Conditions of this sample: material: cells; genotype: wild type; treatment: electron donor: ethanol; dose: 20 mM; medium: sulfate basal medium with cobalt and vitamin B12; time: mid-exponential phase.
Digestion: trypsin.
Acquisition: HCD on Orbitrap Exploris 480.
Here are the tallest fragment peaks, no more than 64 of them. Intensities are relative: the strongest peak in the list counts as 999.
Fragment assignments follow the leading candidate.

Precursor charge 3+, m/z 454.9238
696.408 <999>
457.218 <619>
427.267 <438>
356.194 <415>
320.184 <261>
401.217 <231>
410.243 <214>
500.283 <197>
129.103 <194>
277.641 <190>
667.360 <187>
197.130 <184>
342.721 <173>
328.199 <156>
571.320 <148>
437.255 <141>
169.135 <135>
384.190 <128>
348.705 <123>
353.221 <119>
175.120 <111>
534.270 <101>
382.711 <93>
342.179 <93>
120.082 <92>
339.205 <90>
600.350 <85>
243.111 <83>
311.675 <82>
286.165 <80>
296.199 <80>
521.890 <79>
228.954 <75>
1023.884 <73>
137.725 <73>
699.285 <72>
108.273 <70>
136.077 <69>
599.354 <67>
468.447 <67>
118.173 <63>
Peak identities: 169.14 is int(PV-CO), 175.12 is y1, 197.13 is int(PV), 277.64 is b5++, 296.20 is int(PVV), 339.21 is int(QPL), 348.71 is y6++, 382.71 is b7++, 384.19 is y3-NH3, 401.22 is y3, 457.22 is b4, 500.28 is y4, 599.35 is y5, 667.36 is b6, 696.41 is y6
Top hit: DGRQPLPVVPER (0.99)
PTMs: none | Calculated monoisotopic mass: 1361.7415 Da | Mass error: +5.9 ppm | Matched intensity: 49% | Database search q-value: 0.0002 | Protein: ferredoxin:thioredoxin reductase (C3Y92_02780, A0A4P6HK51)